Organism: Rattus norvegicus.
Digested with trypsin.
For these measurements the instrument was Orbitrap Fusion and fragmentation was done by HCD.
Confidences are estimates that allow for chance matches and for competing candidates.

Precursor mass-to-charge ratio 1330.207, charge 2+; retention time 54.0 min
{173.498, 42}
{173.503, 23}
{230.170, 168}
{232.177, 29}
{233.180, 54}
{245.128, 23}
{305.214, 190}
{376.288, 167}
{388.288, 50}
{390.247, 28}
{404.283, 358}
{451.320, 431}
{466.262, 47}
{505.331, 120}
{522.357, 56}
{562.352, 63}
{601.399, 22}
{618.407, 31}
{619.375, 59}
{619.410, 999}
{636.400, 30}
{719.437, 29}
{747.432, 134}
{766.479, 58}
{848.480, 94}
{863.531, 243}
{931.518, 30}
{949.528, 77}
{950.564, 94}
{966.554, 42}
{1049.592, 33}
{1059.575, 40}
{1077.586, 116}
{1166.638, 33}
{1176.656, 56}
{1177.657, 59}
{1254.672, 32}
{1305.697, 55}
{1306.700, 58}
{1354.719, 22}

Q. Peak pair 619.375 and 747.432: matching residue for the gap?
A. The two peaks differ by 128.057; this matches glutamine (Q), residue mass 128.059.

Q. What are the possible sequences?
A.
1) [TMTpro]-VTGGQTTQVETSSESPFPAK[TMTpro] 99%

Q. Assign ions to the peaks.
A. internal PF at 245.128, whole tag at 305.214, a1 at 376.288, b1 at 404.283, y1 at 451.320, b2 at 505.331, y2 at 522.357, b3 at 562.352, y3-18 at 601.399, b4 at 619.375, y3 at 619.410, a5 at 719.437, b5 at 747.432, y4 at 766.479, b6 at 848.480, y5 at 863.531, b7-18 at 931.518, b7 at 949.528, y6 at 950.564, a8 at 1049.592, b8-18 at 1059.575, b8 at 1077.586, y8 at 1166.638, b9 at 1176.656, b9 13C at 1177.657, b10 at 1305.697, b10 13C at 1306.700, y10 at 1354.719

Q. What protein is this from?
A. Microtubule-associated protein 2 (Map2, P15146), residues 778 to 797.

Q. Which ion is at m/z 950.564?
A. m/z 950.564: y6, the last 6 residues (SPFPAK), charge 1+.

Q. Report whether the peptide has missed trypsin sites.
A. None present.